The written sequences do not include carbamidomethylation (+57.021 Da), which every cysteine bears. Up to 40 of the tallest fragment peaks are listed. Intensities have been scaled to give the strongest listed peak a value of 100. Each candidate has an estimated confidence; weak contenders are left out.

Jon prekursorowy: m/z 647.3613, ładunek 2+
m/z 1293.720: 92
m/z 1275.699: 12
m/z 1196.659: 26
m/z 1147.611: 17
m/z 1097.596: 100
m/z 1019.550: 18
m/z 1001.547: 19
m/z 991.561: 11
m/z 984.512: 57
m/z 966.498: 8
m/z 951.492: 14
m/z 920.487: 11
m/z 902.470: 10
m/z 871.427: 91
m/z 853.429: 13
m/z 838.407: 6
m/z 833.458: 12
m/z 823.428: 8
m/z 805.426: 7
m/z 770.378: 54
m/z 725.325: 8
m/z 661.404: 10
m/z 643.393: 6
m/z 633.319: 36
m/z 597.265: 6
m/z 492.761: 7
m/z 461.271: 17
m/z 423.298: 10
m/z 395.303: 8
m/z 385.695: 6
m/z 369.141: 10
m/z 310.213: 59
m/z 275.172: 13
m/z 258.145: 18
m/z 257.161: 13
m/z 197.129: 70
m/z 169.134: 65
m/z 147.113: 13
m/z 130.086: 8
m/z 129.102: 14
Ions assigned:
147.11,y1 +K
275.17,y2 +Q
461.27,y4 +SV
633.32,y6 +GD
770.38,y7 +H
385.70,y7^2+
871.43,y8 +T
984.51,y9 +L
492.76,y9^2+
1097.60,y10 +L
1196.66,y11 +V
197.13,b2 +PV
310.21,b3 +L
423.30,b4 +L
661.40,b6 +TH
833.46,b8 +GD
920.49,b9 +S
1019.55,b10 +V
1147.61,b11 +Q
129.10,y1-H2O
130.09,y1-NH3
257.16,y2-H2O
258.15,y2-NH3
966.50,y9-H2O
643.39,b6-H2O
902.47,b9-H2O
1001.55,b10-H2O
169.13,a2
395.30,a4
991.56,a10
1293.72,parent
Call: PVLLTHGDSVQK, confident, 99%
Mods: none
Formula: C57H96N16O18
Precursor error: -0.6 ppm
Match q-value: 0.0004
Observed mass: 1292.708 Da
Order not shown by the fragments: G7-D8

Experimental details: Species listed for the study: Spodoptera frugiperda and Trichoplusia ni. Sample details: strain: High Five; material: cells; extract: tryptic peptides, high pH reversed-phase prefractionated; method: MaxQuant Andromeda peak list, HCD FTMS. Proteins were subjected to digestion with trypsin. Peaks come from MaxQuant's processed lists, in which most multiply charged fragments are given as 1+.